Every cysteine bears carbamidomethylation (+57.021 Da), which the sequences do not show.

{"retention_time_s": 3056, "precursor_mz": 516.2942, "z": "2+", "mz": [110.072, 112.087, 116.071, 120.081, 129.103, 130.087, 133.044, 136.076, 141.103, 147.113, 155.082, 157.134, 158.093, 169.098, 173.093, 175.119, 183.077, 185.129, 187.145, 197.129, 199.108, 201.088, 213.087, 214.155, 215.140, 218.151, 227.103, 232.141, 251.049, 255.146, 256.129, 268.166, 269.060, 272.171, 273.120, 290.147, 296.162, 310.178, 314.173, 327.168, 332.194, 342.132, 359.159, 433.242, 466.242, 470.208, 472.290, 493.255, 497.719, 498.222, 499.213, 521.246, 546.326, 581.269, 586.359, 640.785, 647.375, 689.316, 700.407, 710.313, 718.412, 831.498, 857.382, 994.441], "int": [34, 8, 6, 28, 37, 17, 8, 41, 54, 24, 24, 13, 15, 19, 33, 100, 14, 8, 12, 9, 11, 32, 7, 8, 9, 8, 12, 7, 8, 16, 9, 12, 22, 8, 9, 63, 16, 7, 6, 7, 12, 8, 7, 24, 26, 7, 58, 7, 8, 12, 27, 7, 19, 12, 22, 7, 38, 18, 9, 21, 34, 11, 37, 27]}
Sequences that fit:
  EALATLTNAK (confidence 90%)
PTMs: none | Calculated mass: 1030.5659 Da | Error: +7.7 ppm | Intensity explained: 27% | Cleavages seen: 8 of 9 | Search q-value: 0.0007 | Precursor neutral mass: 1030.574 Da | Stretches of unproven order: E1-A2
Assignments: y1-18 at 129.103, y1-17 at 130.087, y1 at 147.113, a2 at 173.093, b2-18 at 183.077, b2 at 201.088, y2 at 218.151, b3-18 at 296.162, b3 at 314.173, y3 at 332.194, y4 at 433.242, y5 at 546.326, y6 at 647.375, y7-18 at 700.407, y7 at 718.412, y8 at 831.498
Another precursor seems to contribute: APPGTQHFEDFSGR, charge 3, m/z 515.91; its peaks: b2 at 169.098, y1 at 175.119, y2 at 232.141, y4 at 466.242, y5 at 581.269, y6 at 710.313, y7 at 857.382, y8 at 994.441

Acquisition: The biological source of the sample is Bombyx mori. Recorded for this sample: material: whole animal; time: pupa, day 3 post-pupation; stage: pupa. The protease here was trypsin. The peptide ions were fragmented by HCD; the mass spectrometer was Orbitrap Exploris 480.